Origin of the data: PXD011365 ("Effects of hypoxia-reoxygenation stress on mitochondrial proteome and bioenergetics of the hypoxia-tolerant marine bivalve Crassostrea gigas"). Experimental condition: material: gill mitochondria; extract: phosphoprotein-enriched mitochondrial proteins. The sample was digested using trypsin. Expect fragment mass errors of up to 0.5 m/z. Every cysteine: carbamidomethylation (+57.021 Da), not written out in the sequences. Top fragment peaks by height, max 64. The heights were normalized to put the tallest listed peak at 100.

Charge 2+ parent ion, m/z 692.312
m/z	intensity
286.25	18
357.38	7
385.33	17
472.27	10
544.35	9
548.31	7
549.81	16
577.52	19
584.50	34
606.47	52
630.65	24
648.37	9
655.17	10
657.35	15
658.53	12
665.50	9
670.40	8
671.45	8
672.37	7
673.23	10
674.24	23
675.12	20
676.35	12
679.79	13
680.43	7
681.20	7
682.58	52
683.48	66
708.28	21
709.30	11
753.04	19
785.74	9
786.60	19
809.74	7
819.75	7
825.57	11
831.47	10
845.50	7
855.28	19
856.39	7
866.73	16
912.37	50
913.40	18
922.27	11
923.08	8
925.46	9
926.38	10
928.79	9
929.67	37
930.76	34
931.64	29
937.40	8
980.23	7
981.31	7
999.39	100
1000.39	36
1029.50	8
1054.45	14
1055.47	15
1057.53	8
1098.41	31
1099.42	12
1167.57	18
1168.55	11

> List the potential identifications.
TALVSGFCDEER - 99%

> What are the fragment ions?
- 999.39: y8
- 683.48: precursor-H2O 2+
- 606.47: y10 2+
- 912.37: y7
- 1000.39: y8 iso1
- 1098.41: y9
- 708.28: y5
- 855.28: y6
- 286.25: b3
- 913.40: y7 iso1
- 385.33: b4
- 549.81: y9 2+
- 1099.42: y9 iso1
- 709.30: y5 iso1
- 472.27: b5
- 856.39: y6 iso1
- 548.31: y4
- 357.38: a4

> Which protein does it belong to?
Lysosome-associated membrane glycoprotein 5 (A0A8W8KJ23), residues 275 to 286; number of other genes with the same peptide: 3.

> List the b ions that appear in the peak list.
b3, b4 and b5.

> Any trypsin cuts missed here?
No, none.